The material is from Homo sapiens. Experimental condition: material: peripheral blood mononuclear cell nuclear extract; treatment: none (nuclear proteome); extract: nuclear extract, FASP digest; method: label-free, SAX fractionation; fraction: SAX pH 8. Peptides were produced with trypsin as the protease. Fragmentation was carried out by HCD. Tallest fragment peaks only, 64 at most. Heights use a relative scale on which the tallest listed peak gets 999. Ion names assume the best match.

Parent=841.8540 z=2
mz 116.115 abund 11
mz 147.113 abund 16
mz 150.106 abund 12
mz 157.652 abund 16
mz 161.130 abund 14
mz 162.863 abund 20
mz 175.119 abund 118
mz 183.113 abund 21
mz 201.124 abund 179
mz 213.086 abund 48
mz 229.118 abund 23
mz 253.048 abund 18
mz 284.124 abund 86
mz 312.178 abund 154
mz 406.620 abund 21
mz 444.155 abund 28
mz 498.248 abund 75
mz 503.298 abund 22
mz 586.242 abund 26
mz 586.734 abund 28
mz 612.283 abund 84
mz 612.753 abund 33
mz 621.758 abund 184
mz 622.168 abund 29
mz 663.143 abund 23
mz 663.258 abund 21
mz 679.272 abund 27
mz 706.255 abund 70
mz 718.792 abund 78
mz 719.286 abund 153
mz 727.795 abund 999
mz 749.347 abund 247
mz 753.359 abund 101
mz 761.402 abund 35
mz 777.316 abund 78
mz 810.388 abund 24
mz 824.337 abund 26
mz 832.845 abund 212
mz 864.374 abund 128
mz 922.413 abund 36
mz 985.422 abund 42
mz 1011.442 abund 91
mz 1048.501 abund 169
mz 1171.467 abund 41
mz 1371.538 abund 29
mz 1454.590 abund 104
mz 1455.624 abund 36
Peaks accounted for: y1 +R 175.119, y2 +H 312.178, y4 +GE 498.248, y5 +N 612.283, y6 +H 749.347, y7 +N[Deamidated] 864.374, y8 +F 1011.442, y9 +C[Carbamidomethyl] 1171.467, y9++ 586.242, y11++ +DA 679.272, y12 +P 1454.590, y12++ 727.795, b2 +EV 229.118, b11++ 621.758, b12 +E 1371.538, y10-H2O++ 612.753, y12-H2O++ 718.792, y12-NH3++ 719.286, a2 201.124, prec-H2O++ 832.845, int. PD 213.086, int. PDA 284.124, int. PDAC[Carbamidomethyl] 444.155, int. PDAC[Carbamidomethyl]FN[Deamidated] 706.255
Hits:
#1 EVPDAC[Carbamidomethyl]FN[Deamidated]HNGEHR, very high
Modifications: carbamidomethylation on C6 and deamidation on N8 | Elemental formula: C69H99N23O25S | Cleavages seen: 11 of 13 | Observed mass: 1681.693 Da